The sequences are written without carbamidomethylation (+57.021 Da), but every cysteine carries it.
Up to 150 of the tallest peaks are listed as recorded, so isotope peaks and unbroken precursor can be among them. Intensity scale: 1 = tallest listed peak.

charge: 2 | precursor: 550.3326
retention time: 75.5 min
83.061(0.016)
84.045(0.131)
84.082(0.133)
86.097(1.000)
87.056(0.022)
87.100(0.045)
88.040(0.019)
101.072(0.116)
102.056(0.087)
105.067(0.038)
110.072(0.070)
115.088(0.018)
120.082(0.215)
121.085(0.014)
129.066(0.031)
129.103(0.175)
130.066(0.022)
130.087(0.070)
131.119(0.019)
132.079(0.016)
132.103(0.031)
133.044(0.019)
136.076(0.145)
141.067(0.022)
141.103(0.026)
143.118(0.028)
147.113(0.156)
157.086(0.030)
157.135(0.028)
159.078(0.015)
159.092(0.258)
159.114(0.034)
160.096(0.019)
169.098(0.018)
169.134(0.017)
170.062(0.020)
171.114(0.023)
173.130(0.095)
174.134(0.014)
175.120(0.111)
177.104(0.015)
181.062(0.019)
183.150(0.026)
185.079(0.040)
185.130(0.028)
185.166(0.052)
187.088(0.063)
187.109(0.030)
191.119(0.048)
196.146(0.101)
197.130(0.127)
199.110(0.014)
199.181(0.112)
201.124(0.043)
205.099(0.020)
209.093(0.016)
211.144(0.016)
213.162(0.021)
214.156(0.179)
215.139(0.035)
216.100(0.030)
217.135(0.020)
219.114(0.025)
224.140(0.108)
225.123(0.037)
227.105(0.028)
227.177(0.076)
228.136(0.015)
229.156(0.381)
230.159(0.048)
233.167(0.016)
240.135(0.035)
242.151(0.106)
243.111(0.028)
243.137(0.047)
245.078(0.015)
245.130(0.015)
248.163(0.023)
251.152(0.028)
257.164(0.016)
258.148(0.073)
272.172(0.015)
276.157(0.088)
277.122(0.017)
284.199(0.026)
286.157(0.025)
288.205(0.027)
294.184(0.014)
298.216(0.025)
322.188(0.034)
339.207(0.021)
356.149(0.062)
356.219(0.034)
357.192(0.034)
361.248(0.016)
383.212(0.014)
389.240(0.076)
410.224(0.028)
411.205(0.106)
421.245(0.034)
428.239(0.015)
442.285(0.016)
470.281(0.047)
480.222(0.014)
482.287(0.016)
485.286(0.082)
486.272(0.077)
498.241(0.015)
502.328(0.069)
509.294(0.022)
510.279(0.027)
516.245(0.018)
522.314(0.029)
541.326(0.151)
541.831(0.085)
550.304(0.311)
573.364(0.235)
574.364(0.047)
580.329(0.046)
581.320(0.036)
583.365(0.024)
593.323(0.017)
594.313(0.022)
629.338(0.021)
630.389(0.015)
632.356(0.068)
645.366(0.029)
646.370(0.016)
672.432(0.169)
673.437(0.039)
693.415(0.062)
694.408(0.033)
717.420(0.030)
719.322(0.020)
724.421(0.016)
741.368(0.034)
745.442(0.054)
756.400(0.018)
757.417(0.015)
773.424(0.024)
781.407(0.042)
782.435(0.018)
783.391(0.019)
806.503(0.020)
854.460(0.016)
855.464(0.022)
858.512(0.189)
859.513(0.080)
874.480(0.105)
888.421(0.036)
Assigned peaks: 147.113 -> y1+; 276.157 -> y2+; 389.240 -> y3+; 502.328 -> y4+; 573.364 -> y5+; 672.432 -> y6+; 858.512 -> y7+; 242.151 -> b2+; 129.103 -> y1-H2O+; 130.087 -> y1-NH3+; 258.148 -> y2-H2O+; 421.245 -> y7-NH3++; 224.140 -> b2-H2O+; 225.123 -> b2-NH3+; 410.224 -> b3-H2O+; 411.205 -> b3-NH3+; 509.294 -> b4-H2O+; 510.279 -> b4-NH3+; 580.329 -> b5-H2O+; 693.415 -> b6-H2O+; 806.503 -> b7-H2O+; 101.072 -> a1+; 214.156 -> a2+; 541.326 -> precursor-H2O++; 143.118 -> internal VA-CO; 157.135 -> internal AL-CO; 171.114 -> internal VA; 185.130 -> internal AL; 215.139 -> internal IE-CO; 243.137 -> internal IE; 284.199 -> internal VAL; 286.157 -> internal WV; 298.216 -> internal ALI; 357.192 -> internal WVA; 470.281 -> internal LWVA; 84.045 -> imm. E-H2O; 84.082 -> imm. K-NH3; 86.097 -> imm. L/I; 102.056 -> imm. E; 159.092 -> imm. W; 87.100 -> imm. L/I iso1; 160.096 -> imm. W iso1; 541.831 -> precursor-H2O++ iso1; 574.364 -> y5+ iso1; 673.437 -> y6+ iso1; 859.513 -> y7+ iso1
Rank 1: QLWVALIEK [very high]
Molecular formula: C53H86N12O13; Calculated monoisotopic mass: 1098.6437 Da; Precursor mass error: +6.3 ppm; Explained intensity: 52%; Bond coverage: 7 of 8; Protein match: Calpain-15 (CAPN15, O75808); Residues: 619-627; Taxon: Homo sapiens; Neutral mass: 1098.651 Da
Apparently also in the isolation window: LLELFPVNR [z=2] - 175.120 -> y1+; 227.177 -> b2+; 356.219 -> b3+; 485.286 -> y4+; 632.356 -> y5+; 745.442 -> y6+; 874.480 -> y7+

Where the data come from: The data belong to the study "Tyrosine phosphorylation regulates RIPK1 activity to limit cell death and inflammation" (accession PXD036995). Sample: Homo sapiens. The sample: strain: HEK293T; material: cells; genotype: overexpression of Flag-tagged human RIPK1; treatment: anti-Flag pull-down of Flag-RIPK1; extract: anti-Flag immunoprecipitate, in-gel tryptic digest. Proteins were digested with trypsin. Fragmentation: HCD; instrument: Orbitrap Fusion.